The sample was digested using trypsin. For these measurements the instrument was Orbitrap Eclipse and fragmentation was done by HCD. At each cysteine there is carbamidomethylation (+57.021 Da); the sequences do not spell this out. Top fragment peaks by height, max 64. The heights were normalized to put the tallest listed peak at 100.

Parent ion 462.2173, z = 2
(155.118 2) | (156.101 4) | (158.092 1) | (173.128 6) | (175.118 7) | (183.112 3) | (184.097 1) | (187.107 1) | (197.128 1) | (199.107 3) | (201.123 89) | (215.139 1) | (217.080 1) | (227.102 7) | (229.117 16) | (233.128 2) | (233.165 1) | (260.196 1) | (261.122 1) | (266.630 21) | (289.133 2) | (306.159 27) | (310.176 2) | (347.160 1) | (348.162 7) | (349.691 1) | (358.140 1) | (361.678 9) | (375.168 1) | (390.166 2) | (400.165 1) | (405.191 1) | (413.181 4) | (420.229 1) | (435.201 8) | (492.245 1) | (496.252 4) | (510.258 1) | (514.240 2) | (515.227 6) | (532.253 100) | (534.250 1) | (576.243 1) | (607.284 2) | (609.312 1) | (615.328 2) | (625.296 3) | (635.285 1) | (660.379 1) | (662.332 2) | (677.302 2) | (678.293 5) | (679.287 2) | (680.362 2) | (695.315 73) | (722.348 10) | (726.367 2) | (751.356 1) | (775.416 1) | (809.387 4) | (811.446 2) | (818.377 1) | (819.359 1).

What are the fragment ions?
y1 = 175.118, y2 = 306.159, y3 = 435.201, y4 = 532.253, y4^2 = 266.630, y5 = 695.315, y5^2 = 348.162, b2 = 229.117, y1-NH3 = 158.092, y2-NH3 = 289.133, y4-H2O = 514.240, y4-NH3 = 515.227, y5-H2O = 677.302, y5-NH3 = 678.293, a2 = 201.123, internal PE-CO = 199.107, internal PE = 227.102, internal YP-CO = 233.128, internal YP = 261.122, internal PEM = 358.140, internal YPE = 390.166

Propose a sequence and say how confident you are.
DIYPEMR
Estimated confidence: 0.99
Alternative assignments: n/a

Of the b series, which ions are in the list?
b2.

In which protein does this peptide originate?
Dipeptidyl aminopeptidase B (DAP2, P18962), residues 284 to 290.